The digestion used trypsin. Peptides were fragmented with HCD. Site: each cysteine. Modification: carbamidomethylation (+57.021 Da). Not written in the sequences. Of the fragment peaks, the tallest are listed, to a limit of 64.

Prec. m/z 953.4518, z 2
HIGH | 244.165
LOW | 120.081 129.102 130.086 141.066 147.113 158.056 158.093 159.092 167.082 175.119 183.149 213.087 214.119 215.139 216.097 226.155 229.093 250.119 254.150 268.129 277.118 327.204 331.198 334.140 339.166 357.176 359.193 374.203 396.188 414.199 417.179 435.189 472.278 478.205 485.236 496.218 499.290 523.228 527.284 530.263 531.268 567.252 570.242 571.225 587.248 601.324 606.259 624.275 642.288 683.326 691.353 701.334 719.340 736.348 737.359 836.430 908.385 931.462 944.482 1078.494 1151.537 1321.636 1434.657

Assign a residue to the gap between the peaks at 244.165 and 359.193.
Delta = 115.028; match: aspartate (D) (residue mass 115.027).

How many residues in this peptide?
18 residues long.

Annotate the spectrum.
129.102 y1-H2O | 130.086 y1-NH3 | 147.113 y1 | 158.056 b1 | 159.092 imm W | 213.087 int DP | 226.155 y2-H2O | 229.093 b2 | 244.165 y2 | 357.176 int APST | 359.193 y3 | 414.199 int PSTAG | 472.278 y4 | 496.218 b5-H2O | 527.284 int PSTAGL | 567.252 b6-H2O | 601.324 y5 | 624.275 b7-H2O | 642.288 b7 | 737.359 b8-H2O | 931.462 y8 | 1151.537 y10 | 1321.636 y12

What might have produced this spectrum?
(carb)-NAPSTAGLGYGSWEIDPK
P(correct): 99%
Other possibilities: n/a

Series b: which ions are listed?
b1, b2 and b7.

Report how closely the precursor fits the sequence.
The calculated value is m/z 953.4525, and the resulting error is -0.7 ppm.

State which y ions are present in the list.
y1, y2, y3, y4, y5, y8, y10 and y12.